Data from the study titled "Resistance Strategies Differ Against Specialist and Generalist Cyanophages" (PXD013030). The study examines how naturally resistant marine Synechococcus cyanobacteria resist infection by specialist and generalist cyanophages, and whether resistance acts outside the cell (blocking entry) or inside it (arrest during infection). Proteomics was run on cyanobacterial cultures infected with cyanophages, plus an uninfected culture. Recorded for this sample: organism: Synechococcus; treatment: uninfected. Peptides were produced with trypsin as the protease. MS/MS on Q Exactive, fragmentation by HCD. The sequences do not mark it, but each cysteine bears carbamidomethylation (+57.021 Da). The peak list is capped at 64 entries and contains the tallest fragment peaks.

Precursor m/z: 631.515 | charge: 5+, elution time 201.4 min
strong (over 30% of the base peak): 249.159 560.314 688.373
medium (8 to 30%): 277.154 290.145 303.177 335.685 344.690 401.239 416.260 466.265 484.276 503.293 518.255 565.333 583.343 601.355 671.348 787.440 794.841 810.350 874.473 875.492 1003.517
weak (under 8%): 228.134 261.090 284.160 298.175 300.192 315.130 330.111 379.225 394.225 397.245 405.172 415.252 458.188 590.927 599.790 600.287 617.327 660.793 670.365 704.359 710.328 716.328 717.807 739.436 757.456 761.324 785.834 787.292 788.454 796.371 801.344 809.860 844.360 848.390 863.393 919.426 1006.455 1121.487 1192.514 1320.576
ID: SVITTVVGAADSASRFPSASDMESVQGSIQR
Posterior probability: 90%
Modified residues: none; Monoisotopic mass: 3152.5408 Da; Bonds covered: 12 of 30; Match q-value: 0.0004; Measured neutral mass: 3152.539 Da; Order not fixed by the main ion series: S1-I3, T5-V6, V7-F16, P17-M22, Q30-R31
Annotated peaks: 228.134: internal VQ; 261.090: internal ME; 300.192: b3; 303.177: y2; 315.130: internal GAAD; 335.685: y6-18^2+; 344.690: y6^2+; 394.225: y7^2+; 401.239: b4; 415.252: internal VITT; 416.260: y3; 458.188: internal PSASD; 484.276: b5-18; 503.293: y4; 560.314: y5; 583.343: b6-18; 601.355: b6; 670.365: y6-18; 671.348: y6-17; 688.373: y6; 739.436: b8-18; 787.440: y7; 796.371: y15^2+; 874.473: y8; 1003.517: y9